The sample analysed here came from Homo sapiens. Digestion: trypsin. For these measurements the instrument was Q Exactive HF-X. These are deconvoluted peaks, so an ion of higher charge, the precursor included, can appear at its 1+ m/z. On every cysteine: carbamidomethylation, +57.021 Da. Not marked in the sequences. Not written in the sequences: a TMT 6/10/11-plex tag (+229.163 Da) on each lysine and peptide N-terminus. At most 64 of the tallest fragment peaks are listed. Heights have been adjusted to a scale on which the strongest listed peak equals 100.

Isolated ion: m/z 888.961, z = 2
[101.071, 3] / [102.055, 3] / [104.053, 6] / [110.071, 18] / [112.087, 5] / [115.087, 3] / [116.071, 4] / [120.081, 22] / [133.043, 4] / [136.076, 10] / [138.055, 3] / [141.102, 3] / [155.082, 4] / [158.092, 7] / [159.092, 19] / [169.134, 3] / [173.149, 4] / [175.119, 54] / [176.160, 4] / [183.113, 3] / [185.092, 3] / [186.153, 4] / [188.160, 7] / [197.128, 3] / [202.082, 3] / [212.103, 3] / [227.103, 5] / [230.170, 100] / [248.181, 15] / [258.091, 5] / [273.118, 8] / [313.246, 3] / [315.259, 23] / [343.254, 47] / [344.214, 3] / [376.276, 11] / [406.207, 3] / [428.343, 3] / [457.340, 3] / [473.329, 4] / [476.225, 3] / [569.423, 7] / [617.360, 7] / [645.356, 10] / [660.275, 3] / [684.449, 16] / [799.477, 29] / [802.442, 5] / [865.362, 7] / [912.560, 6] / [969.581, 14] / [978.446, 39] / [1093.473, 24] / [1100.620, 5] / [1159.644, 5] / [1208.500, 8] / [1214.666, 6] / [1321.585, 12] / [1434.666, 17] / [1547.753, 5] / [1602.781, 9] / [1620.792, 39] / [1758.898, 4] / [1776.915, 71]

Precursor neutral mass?
Applying (m/z − 1.00728) × 2 yields 1775.907 Da.

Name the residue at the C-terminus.
The residue is arginine (R).

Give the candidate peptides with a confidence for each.
LLLDDLGMNSWDR
Probability: 0.99

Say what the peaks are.
imm M (104.053); imm R-NH3 (112.087); y1-NH3 (158.092); imm W (159.092); y1 (175.119); NS internal (202.082); intact tag (230.170); y2-NH3 (273.118); a1 (315.259); b1 (343.254); a2 (428.343); y3 (476.225); b3 (569.423); y5-NH3 (660.275); b4 (684.449); b5 (799.477); y7 (865.362); b6 (912.560); b7 (969.581); y8 (978.446); y9 (1093.473); b8 (1100.620); y10 (1208.500); b9 (1214.666); y11 (1321.585); y12 (1434.666); prec (1776.915)

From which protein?
Ral GTPase-activating protein subunit alpha-2 (RALGAPA2, Q2PPJ7), residues 1606 to 1618.